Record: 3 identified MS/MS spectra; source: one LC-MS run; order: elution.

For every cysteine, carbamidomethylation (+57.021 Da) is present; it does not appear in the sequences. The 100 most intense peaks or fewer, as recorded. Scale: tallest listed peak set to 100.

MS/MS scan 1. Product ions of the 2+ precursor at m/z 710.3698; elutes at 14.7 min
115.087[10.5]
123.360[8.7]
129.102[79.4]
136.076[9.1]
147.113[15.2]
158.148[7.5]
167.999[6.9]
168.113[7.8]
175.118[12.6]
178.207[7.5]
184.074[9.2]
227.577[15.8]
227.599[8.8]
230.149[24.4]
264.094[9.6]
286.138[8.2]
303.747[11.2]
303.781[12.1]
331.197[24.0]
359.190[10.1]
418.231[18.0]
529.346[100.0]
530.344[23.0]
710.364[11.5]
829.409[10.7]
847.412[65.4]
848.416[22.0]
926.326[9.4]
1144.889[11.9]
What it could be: {"TKETIPASSSSPSK": "90%"}
Modified residues: none
Calculated monoisotopic mass: 1418.7253 Da
Matched intensity: 49%
Protein: Phosphatidylserine synthase (Pss, Q9VPD3)
Taxon: Drosophila melanogaster
Annotation: 147.113: y1 | 331.197: y3 | 418.231: y4 | 847.412: y9 | 230.149: b2 | 359.190: b3 | 129.102: y1-18 | 829.409: y9-18 | 710.364: precursor(2+) | 848.416: y9 13C

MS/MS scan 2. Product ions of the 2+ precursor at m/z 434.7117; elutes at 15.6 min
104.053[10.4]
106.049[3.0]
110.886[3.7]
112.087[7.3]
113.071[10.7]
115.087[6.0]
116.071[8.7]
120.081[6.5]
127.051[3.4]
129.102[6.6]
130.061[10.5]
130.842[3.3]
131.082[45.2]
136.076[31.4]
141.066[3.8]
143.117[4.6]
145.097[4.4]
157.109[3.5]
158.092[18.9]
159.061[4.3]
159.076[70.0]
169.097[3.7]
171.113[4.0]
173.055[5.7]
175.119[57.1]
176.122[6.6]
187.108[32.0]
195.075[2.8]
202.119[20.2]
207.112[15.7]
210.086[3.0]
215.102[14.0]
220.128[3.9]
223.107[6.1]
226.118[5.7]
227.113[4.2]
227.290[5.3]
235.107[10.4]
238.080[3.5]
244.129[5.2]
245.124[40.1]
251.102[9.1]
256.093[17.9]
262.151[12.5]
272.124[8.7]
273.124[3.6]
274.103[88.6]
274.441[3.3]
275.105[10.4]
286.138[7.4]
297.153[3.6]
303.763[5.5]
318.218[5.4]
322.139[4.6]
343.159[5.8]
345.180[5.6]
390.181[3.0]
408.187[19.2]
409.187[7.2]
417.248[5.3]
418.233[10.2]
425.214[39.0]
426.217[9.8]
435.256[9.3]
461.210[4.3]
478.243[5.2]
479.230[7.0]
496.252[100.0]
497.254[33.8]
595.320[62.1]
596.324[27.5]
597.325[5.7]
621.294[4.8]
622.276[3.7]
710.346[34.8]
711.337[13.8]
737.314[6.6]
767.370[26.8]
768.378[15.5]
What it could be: {"TGDVAYSR": "99%"}
Modified residues: none
Calculated monoisotopic mass: 867.4086 Da
Matched intensity: 80%
Protein: Glycerol-3-phosphate dehydrogenase (Gpo1, Q7K569)
Taxon: Drosophila melanogaster
Annotation: 175.119: y1 | 262.151: y2 | 425.214: y3 | 496.252: y4 | 595.320: y5 | 710.346: y6 | 767.370: y7 | 159.076: b2 | 274.103: b3 | 157.109: y1-18 | 158.092: y1-17 | 245.124: y2-17 | 408.187: y3-17 | 478.243: y4-18 | 479.230: y4-17 | 141.066: b2-18 | 256.093: b3-18 | 131.082: a2 | 143.117: VA-28 internal | 171.113: VA internal | 173.055: GD internal | 187.108: DV-28 internal | 207.112: AY-28 internal | 215.102: DV internal | 223.107: YS-28 internal | 235.107: AY internal | 251.102: YS internal | 272.124: GDV internal | 286.138: DVA internal | 322.139: AYS internal | 343.159: GDVA internal | 112.087: imm(R-17) | 136.076: imm(Y) | 176.122: y1 13C | 275.105: b3 13C | 409.187: y3-17 13C | 426.217: y3 13C | 497.254: y4 13C | 596.324: y5 13C | 597.325: y5 13C2 | 768.378: y7 13C

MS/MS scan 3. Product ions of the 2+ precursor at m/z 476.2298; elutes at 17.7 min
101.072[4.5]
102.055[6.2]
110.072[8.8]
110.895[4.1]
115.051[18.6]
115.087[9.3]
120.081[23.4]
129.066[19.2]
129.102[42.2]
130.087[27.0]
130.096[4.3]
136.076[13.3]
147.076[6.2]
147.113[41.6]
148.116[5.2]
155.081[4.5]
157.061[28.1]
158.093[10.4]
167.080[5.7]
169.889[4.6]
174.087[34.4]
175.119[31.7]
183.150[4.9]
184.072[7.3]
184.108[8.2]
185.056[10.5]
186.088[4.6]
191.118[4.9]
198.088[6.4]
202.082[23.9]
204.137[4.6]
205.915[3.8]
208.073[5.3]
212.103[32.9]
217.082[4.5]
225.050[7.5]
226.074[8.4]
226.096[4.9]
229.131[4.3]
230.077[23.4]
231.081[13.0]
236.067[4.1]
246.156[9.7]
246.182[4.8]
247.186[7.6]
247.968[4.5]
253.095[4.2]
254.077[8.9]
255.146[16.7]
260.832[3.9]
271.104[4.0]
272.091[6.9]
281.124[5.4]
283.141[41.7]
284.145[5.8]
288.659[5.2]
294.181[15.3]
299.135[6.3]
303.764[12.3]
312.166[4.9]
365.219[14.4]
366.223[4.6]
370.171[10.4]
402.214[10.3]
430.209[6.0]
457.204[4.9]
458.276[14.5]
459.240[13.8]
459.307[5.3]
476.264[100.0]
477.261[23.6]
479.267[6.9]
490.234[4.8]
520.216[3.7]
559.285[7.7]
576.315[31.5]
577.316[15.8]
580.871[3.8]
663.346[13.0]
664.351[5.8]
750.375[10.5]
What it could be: {"NSSSPNAFK": "99%"}
Modified residues: none
Calculated monoisotopic mass: 950.4458 Da
Matched intensity: 42%
Annotation: 147.113: y1 | 294.181: y2 | 365.219: y3 | 479.267: y4 | 576.315: y5 | 288.659: y5(2+) | 663.346: y6 | 750.375: y7 | 202.082: b2 | 129.102: y1-18 | 130.087: y1-17 | 559.285: y5-17 | 184.072: b2-18 | 185.056: b2-17 | 271.104: b3-18 | 272.091: b3-17 | 174.087: a2 | 281.124: SPN-18 internal | 283.141: PNA internal | 299.135: SPN internal | 370.171: SPNA internal | 430.209: PNAF internal | 120.081: imm(F) | 148.116: y1 13C | 284.145: PNA internal 13C | 366.223: y3 13C | 577.316: y5 13C | 664.351: y6 13C

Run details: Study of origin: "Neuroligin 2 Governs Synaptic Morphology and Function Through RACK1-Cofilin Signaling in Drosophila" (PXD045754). The analysed material came from Drosophila melanogaster. Sample details: extract: affinity pull-down. Proteins were cut into peptides with trypsin. Instrument: Q Exactive; fragmentation: HCD.